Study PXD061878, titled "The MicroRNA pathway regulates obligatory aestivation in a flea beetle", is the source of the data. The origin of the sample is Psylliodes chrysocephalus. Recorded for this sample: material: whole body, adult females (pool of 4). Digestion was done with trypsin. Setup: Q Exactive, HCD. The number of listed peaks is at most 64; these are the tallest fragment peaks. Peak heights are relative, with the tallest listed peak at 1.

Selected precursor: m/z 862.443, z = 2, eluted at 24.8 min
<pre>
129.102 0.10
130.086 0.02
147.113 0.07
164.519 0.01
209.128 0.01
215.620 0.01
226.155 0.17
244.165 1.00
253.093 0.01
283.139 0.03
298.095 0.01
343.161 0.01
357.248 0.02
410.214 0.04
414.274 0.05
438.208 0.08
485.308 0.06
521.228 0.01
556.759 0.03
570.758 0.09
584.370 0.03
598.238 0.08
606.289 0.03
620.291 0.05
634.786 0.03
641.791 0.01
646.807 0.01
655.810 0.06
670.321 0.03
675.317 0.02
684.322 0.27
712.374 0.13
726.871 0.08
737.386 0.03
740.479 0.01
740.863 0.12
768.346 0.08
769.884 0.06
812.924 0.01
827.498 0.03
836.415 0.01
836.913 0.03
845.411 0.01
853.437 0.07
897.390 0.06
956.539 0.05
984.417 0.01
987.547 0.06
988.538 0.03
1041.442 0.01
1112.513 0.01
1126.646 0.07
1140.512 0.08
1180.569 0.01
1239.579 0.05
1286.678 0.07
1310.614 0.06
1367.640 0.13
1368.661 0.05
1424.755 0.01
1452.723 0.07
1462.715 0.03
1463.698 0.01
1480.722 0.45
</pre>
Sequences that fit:
* GKDHC(cam)GIESGVVAGIPK (prob. 0.99)
Matched intensity: 88%; Bond coverage: 14 of 16; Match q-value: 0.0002; Measured neutral mass: 1722.871 Da; Order taken from the database: G1-K2, G6-I7
Matched peaks: {"129.102": "y1-H2O", "130.086": "y1-NH3", "147.113": "y1", "226.155": "y2-H2O", "244.165": "y2", "253.093": "internal-DH", "283.139": "b3-H2O", "298.095": "internal-HC(cam)", "357.248": "y3", "410.214": "a4", "414.274": "y4", "438.208": "b4", "485.308": "y5", "521.228": "b10++", "570.758": "b11++", "584.370": "y6", "598.238": "b5", "620.291": "b12++", "646.807": "b13-H2O++", "655.810": "b13++", "675.317": "b14-H2O++", "684.322": "b14++", "712.374": "y14++", "740.863": "b15++", "768.346": "b7", "769.884": "y15++", "827.498": "y9", "853.437": "precursor-H2O++", "897.390": "b8", "956.539": "y10", "984.417": "b9", "1041.442": "b10", "1112.513": "a11", "1126.646": "y12", "1140.512": "b11", "1239.579": "b12", "1286.678": "y13", "1310.614": "b13", "1367.640": "b14", "1452.723": "a15", "1462.715": "b15-H2O", "1463.698": "b15-NH3", "1480.722": "b15"}